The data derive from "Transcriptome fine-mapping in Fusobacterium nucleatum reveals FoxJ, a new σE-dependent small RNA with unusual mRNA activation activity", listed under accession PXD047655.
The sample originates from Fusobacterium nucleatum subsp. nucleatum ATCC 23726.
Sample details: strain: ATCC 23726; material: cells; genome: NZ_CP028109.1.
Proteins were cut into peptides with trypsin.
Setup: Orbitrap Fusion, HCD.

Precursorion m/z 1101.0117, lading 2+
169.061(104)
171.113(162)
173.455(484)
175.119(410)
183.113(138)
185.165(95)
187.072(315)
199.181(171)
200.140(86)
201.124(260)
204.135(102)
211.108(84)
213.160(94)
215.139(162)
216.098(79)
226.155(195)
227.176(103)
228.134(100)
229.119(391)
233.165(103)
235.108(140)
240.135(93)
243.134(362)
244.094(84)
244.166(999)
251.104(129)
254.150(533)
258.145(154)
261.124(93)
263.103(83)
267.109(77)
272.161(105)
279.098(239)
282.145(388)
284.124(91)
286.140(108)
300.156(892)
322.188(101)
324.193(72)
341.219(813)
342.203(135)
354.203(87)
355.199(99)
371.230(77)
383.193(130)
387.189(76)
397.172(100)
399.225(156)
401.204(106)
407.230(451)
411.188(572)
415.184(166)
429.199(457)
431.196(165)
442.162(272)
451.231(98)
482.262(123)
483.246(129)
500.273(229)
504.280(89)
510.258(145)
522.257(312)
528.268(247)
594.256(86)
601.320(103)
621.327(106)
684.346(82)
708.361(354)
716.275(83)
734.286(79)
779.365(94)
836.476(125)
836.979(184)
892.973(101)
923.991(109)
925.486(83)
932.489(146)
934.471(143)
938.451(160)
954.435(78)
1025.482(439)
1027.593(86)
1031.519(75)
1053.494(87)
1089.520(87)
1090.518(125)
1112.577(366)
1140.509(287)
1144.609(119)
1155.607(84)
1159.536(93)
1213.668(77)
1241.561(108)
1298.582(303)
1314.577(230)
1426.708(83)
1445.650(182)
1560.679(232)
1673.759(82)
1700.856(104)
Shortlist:
1. EGIEVIDFGTN[+0.9840]STESVDYPK - 0.99
Mass error: +1.3 ppm
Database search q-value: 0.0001
From protein: Ribose-5-phosphate isomerase B (rpiB, D5RCQ0)
Residues: 26-45
Neutral mass: 2200.009 Da
Peak assignments: 169.06 is b2-H2O | 187.07 is b2 | 226.16 is y2-H2O | 244.17 is y2 | 272.16 is a3 | 282.15 is b3-H2O | 300.16 is b3 | 324.19 is IEV-H2O internal | 342.20 is IEV internal | 399.23 is GIEV internal | 401.20 is a4 | 407.23 is y3 | 411.19 is b4-H2O | 429.20 is b4 | 500.27 is a5 | 510.26 is b5-H2O | 522.26 is y4 | 528.27 is b5 | 621.33 is y5 | 708.36 is y6 | 938.45 is y8 | 1025.48 is y9 | 1140.51 is y10 | 1241.56 is y11 | 1298.58 is y12 | 1445.65 is y13 | 1560.68 is y14 | 1673.76 is y15